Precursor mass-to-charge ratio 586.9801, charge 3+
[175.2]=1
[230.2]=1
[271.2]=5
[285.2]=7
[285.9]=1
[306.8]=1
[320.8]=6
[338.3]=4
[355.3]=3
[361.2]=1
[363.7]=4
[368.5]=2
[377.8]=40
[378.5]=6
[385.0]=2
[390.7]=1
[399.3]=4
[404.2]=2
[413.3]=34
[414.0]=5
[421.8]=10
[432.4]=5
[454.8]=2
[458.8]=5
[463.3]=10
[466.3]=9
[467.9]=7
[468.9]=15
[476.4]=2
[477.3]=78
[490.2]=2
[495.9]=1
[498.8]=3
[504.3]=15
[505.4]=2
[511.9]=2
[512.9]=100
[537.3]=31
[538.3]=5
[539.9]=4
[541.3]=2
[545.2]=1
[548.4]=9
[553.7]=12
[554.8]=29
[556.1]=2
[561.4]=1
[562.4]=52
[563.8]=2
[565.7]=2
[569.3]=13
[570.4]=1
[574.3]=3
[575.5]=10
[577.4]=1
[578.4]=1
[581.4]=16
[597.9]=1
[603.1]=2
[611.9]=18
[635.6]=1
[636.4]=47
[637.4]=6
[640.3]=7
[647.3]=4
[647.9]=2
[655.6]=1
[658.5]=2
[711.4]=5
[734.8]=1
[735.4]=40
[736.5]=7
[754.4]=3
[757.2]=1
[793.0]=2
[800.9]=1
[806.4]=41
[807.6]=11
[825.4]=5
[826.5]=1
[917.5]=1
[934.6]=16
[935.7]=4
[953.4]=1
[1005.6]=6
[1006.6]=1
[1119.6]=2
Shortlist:
1. [+229.1629]-MAHANAQAVVAQYR [very strong]
Formula: C73[13C]4H124N23[15N]O21S; Theoretical neutral mass: 1757.9198 Da; Cleavages seen: 11 of 13; Protein: GPI ethanolamine phosphate transferase 1 (PAPYR_3741, A0ABQ8UNJ2); Organism: Paratrimastix pyriformis; Measured neutral mass: 1757.918 Da; Order not shown by the fragments: M1-A2, Y13-R14
Peak annotations: 512.9 b8++; 477.3 b7++; 562.4 b9++; 636.4 y5; 806.4 y7; 735.4 y6; 377.8 b5++; 413.3 b6++; 537.3 y4; 611.9 b10++; 581.4 p-H2O+++; 934.6 y8; 504.3 b8-NH3++ or b8-H2O++; 569.3 b3; 553.7 b9-H2O++ or b9-NH3++; 807.6 y7 isotope; 466.3 y3; 467.9 y8++; 285.2 b3++; 736.5 y6 isotope; 640.3 b4; 637.4 y5 isotope; 1005.6 y9; 320.8 b4++; 825.4 b6; 538.3 y4 isotope; 711.4 b12++; 432.4 b2; 647.3 b11++; 338.3 y2; 935.7 y8 isotope; 754.4 b5; 1119.6 y10; 826.5 b6 isotope; 570.4 b3 isotope

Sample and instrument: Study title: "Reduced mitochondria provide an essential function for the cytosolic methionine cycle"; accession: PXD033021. Sample source (organism): Paratrimastix pyriformis. The sample: material: cells; tmt channels: differential centrifugation subcellular fractions (LOPIT). Proteins were cut into peptides with trypsin. The mass spectrometer used was Orbitrap Fusion, with CID as the fragmentation method. The fragment scans are low resolution (about ±0.5 m/z).